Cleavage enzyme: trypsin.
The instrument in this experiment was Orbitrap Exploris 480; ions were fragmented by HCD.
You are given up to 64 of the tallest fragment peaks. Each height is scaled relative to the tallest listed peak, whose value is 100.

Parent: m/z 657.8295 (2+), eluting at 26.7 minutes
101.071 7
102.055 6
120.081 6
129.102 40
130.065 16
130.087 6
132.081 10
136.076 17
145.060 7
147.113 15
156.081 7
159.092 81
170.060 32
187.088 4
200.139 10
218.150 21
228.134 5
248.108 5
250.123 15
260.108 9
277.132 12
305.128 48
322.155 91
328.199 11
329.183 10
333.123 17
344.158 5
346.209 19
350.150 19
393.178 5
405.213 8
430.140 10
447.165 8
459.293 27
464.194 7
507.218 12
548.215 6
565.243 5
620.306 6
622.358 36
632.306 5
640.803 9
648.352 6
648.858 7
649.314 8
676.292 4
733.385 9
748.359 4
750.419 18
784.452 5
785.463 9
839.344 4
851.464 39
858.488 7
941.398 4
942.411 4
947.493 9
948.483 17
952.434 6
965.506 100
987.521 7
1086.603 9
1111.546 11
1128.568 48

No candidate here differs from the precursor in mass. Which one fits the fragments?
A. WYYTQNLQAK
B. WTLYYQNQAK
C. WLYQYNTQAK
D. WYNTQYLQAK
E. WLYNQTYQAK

Candidate D: WYNTQYLQAK. Ion matches (b and y): 7 for A, 4 for B, 4 for C, 12 for D and 4 for E.

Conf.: 99%
Explained peaks: 147.11 [y1], 218.15 [y2], 346.21 [y3], 459.29 [y4], 622.36 [y5], 750.42 [y6], 851.46 [y7], 965.51 [y8], 1128.57 [y9], 350.15 [b2], 464.19 [b3], 565.24 [b4], 129.10 [y1-H2O], 130.09 [y1-NH3], 200.14 [y2-H2O], 328.20 [y3-H2O], 329.18 [y3-NH3], 733.39 [y6-NH3], 947.49 [y8-H2O], 948.48 [y8-NH3], 1111.55 [y9-NH3], 447.17 [b3-NH3], 548.22 [b4-NH3], 839.34 [b6-NH3], 322.16 [a2], 649.31 [parent-NH3++], 344.16 [internal-NTQ], 393.18 [internal-TQY], 405.21 [internal-QYL], 507.22 [internal-YNTQ], 101.07 [Q immonium], 136.08 [Y immonium], 159.09 [W immonium]